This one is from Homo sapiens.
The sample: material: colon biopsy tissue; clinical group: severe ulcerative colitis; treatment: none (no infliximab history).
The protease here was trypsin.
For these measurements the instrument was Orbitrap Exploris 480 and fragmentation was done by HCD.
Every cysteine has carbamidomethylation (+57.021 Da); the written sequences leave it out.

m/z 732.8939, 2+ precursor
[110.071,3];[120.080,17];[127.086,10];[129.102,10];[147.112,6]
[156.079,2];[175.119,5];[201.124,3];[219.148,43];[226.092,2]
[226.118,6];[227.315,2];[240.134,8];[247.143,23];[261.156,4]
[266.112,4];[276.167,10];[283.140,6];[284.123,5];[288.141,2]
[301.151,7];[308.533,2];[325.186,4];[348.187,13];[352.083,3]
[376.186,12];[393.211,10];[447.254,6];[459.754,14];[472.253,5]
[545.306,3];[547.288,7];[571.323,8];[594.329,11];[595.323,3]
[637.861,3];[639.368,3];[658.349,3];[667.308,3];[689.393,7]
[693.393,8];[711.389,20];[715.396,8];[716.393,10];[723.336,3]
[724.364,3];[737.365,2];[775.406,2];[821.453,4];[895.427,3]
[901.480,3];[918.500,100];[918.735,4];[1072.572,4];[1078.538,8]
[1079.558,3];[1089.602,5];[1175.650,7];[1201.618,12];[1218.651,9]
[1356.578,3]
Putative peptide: FVEK(+43.01)PQVFVSNK [probable]
Modified residues: carbamylation on K4 | Molecular formula: C68H105N17O19 | Calculated mass: 1463.7773 Da | Intensity explained: 67% | Bonds covered: 10 of 11 | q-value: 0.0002 | Taxon: Homo sapiens | Precursor neutral mass: 1463.773 Da
Peak labels: 918.500 y8 | 219.148 a2 | 247.143 b2 | 120.080 immonium F | 459.754 y8^2+ | 348.187 y3 | 1201.618 y10-17 | 376.186 b3 | 594.329 y5 | 129.102 y1-18 | 1218.651 y10 | 571.323 int PQVFV | 693.393 y6 | 301.151 int EK(+43.01) | 547.288 b4 | 283.140 int EK(+43.01)-18 | 226.118 int PQ | 147.112 y1 | 447.254 y4 | 472.253 int PQVF | 1089.602 y9 | 325.186 int PQV | 1072.572 y9-17 | 261.156 y2 | 821.453 y7 | 901.480 y8-17 | 545.306 y9^2+